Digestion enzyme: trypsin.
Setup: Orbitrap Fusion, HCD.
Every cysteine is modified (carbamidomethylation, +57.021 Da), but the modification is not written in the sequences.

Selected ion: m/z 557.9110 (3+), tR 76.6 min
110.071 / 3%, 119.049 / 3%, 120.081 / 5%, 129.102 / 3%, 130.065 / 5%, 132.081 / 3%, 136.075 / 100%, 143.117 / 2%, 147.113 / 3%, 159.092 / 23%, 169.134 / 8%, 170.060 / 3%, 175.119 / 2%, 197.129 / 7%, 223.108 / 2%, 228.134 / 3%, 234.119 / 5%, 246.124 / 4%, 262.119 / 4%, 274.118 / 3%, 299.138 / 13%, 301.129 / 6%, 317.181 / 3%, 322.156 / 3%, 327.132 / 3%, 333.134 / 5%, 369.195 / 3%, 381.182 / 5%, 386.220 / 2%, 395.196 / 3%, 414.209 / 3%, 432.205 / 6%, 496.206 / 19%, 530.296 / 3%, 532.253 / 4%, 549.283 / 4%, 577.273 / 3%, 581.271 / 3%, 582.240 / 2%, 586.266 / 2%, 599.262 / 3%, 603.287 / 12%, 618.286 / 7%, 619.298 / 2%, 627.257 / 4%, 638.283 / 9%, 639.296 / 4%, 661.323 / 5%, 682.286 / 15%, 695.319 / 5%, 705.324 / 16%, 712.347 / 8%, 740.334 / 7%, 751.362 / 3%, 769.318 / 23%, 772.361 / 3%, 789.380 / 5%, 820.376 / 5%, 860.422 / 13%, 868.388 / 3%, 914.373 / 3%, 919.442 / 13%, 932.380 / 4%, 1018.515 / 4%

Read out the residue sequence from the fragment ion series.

For precursor m/z 557.9110 and charge 3+: neutral mass 1670.711 Da.

y ladder, read from the C-terminal end, beginning with water plus a proton (19.018):
y1 147.113: +128.095 = K
y3 381.182: +234.069 = possibly M(+15.99) + S (order not shown)
y4 496.206: +115.024 = D
y5 682.286: +186.080 = W
y6 769.318: +87.032 = S
y7 932.380: +163.062 = Y
From: last y ion; to: whole peptide (MH+); difference: 739.34 = a gap of unknown composition

b ladder from the N-terminus, baseline proton = 1.007:
b2 327.132: +326.125 = maybe Y + Y
b(n) 627.257: +300.125 = possibly H + Y, or N + W (order not shown)
b(n) 740.334: +113.077 = L/I

Combined: [gap 326.125][gap 300.125]LYSWD[gap 234.069]K. These steps give only the mass of each gap. I and L are not distinguished.

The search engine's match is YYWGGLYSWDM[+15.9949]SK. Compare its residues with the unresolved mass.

YY accounts for the 326.125 gap (calc. 326.127).
WGG accounts for the 300.125 gap (calc. 300.122).
M[+15.9949]S accounts for the 234.069 gap (calc. 234.067).
Peptide mass: 1670.708 Da (calculated).

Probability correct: 99%
Peak labels:
147.113  y1
381.182  y3
496.206  y4
682.286  y5
769.318  y6
932.380  y7
327.132  b2
627.257  b5
740.334  b6
129.102  y1-H2O
317.181  y3-CH4SO
432.205  y4-CH4SO
618.286  y5-CH4SO
333.134  y5-NH3^2
705.324  y6-CH4SO
868.388  y7-CH4SO
914.373  y7-H2O
299.138  a2
599.262  a5
712.347  a6
228.134  int(GGL)
246.124  int(SW-CO)
274.118  int(SW)
301.129  int(WGG)
136.075  immonium Y
159.092  immonium W